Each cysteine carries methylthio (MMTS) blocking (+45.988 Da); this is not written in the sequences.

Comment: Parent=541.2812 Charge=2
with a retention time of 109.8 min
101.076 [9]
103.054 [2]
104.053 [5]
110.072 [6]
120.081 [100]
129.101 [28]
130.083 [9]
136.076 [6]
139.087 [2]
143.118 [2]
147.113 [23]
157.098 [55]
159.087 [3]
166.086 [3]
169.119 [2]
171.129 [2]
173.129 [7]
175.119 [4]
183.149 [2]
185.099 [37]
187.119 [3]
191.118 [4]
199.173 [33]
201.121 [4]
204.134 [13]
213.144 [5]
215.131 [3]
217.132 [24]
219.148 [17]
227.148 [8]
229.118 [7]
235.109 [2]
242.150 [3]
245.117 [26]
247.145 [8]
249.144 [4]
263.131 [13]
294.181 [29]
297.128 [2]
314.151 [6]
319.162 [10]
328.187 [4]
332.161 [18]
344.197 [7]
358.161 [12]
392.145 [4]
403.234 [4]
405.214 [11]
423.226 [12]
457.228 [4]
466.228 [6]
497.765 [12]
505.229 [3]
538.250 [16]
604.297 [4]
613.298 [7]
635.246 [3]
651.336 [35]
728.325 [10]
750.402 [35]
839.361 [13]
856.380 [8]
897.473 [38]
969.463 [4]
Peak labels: 147.113 = y1 +K; 294.181 = y2 +F; 423.226 = y3 +E; 538.250 = y4 +D; 651.336 = y5 +L; 750.402 = y6 +V; 897.473 = y7 +F; 497.765 = y8^2+ +P; 332.161 = b3 +SPF; 129.101 = y1-H2O; 405.214 = y3-H2O; 314.151 = b3-H2O; 157.098 = a2; 219.148 = internal-FV-CO; 229.118 = internal-LD; 247.145 = internal-FV; 328.187 = internal-VLD; 344.197 = internal-PFV; 358.161 = internal-LDE; 392.145 = internal-DEF; 457.228 = internal-VLDE; 505.229 = internal-LDEF; 120.081 = Imm-F
Possible peptides:
1. SPFVLDEFK (prob. 99%)
Elemental formula: C52H76N10O15
Monoisotopic mass: 1080.5492 Da
Precursor mass error: -1.2 ppm
Share of listed intensity explained: 61%
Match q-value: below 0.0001
Neutral mass: 1080.548 Da
Order not shown by the fragments: none

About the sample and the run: Taxonomy: Gallus gallus. Sample details: strain: specific-pathogen-free White Leghorn; material: spleen; time: 4 days post-infection. Proteolysis was carried out with trypsin. For these measurements the instrument was Q Exactive.